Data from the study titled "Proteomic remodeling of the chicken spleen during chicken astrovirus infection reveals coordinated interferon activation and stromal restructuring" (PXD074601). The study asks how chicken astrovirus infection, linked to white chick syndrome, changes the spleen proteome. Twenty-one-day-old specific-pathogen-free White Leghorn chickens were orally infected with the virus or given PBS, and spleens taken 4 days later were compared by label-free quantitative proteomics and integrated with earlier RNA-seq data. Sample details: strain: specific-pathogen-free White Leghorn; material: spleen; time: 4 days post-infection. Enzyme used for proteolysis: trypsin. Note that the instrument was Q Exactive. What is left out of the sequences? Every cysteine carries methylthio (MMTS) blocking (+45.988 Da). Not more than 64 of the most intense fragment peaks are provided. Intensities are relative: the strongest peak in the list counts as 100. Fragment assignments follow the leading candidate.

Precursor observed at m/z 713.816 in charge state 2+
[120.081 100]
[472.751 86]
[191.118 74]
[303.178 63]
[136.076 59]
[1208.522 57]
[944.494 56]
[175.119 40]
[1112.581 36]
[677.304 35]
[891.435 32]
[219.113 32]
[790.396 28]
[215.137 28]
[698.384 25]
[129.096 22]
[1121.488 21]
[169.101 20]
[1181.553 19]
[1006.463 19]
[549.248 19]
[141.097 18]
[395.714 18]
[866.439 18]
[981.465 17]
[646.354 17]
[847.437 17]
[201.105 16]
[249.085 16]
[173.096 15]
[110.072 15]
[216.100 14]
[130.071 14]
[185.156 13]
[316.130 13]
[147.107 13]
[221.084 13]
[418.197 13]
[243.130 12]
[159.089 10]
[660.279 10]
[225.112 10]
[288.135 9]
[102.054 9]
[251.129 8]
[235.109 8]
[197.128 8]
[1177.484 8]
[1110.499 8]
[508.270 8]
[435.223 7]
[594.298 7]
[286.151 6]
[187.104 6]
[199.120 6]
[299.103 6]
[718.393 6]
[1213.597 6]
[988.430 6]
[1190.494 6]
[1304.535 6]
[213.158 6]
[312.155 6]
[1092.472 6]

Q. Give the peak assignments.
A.
120.081: Imm-F
175.119: y1
191.118: a2
201.105: b2-H2O
219.113: b2
235.109: internal FS
286.151: y2-NH3
288.135: b3-H2O
303.178: y2
549.248: y4
660.279: y5-NH3
677.304: y5
891.435: y7
1006.463: y8
1121.488: y9
1208.522: y10

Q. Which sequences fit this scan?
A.
  AFSDDTLQMDQR, probability 99%

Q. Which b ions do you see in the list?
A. b2.

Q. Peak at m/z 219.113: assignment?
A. The ion observed at m/z 219.113 is b2. It represents the first 2 residues (AF), charge 1+.

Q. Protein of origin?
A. Periostin (POSTN, A0A3Q2U321), residues 413 to 424; the same sequence is also encoded elsewhere (other genes: 1).

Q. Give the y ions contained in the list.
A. y1, y2, y4, y5, y7, y8, y9 and y10.